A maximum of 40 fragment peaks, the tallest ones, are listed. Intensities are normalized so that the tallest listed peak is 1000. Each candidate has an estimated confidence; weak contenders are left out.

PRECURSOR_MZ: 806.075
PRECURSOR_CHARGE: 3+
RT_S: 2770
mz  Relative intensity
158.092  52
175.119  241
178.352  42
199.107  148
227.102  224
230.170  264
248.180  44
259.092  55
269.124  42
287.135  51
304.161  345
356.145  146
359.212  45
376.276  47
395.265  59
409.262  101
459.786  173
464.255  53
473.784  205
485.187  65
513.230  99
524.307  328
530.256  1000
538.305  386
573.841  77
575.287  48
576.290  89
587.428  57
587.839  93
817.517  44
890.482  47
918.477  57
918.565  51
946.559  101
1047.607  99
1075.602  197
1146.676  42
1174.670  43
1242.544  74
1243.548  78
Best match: [TMT6plex]-K[TMT6plex]TEEEVPEEELDPEER, 99%
Molecular formula: C97[13C]8H168N22[15N]2O40
Monoisotopic mass: 2415.2059 Da
Intensity explained: 79%
Bond coverage: 8 of 15
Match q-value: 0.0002
Protein match: AT-rich interactive domain-containing protein 4A (ARID4A, P29374)
Position in protein: 297-312
Fragment ions: y1-17 (158.092); y1 (175.119); int(PE-28) (199.107); int(PE) (227.102); whole tag (230.170); int(EE) (259.092); y2-17 (287.135); y2 (304.161); int(PEE) (356.145); b3^2 (409.262); b4^2 (473.784); int(PEEE) (485.187); y4-17 (513.230); y4 (530.256); b5^2 (538.305); b1 (587.428); b6^2 (587.839); b3 (817.517); a4 (918.565); b4 (946.559); a5 (1047.607); b5 (1075.602); a6 (1146.676); b6 (1174.670); y10 (1242.544); y10 isotope (1243.548)

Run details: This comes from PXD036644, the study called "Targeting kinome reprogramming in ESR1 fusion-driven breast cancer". Species listed for the study: Homo sapiens and Mus musculus. Digestion enzyme: trypsin. For these measurements the instrument was LTQ Orbitrap and fragmentation was done by HCD.